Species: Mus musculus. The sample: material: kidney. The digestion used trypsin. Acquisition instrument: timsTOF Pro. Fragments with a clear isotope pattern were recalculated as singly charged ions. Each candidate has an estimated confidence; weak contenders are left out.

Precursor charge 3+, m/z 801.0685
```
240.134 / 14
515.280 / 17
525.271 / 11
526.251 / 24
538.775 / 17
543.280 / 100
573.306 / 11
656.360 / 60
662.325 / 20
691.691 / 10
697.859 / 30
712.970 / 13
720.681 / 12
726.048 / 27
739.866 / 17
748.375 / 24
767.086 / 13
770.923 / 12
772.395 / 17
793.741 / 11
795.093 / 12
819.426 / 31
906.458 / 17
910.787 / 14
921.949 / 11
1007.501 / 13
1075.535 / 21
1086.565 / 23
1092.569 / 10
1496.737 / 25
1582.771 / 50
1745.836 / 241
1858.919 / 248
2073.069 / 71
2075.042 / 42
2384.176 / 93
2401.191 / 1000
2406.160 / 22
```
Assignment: DNVK(+86.04)IYSTAFTPMYHAVTTR
Match confidence: low, 40%
Precursor neutral mass: 2400.184 Da
Fragment ions:
* 515.280 = a_4
* 525.271 = b_4-H2O
* 526.251 = b_4-NH3
* 543.280 = b_4
* 656.360 = b_5
* 662.325 = y_11 2+
* 691.691 = y_17 3+
* 697.859 = y_12 2+
* 739.866 = y_13-NH3 2+
* 748.375 = y_13 2+
* 819.426 = b_6
* 906.458 = b_7
* 1007.501 = b_8
* 1075.535 = y_9
* 1086.565 = y_18 2+
* 1582.771 = y_14
* 1745.836 = y_15
* 1858.919 = y_16
* 2073.069 = y_17
* 2401.191 = parent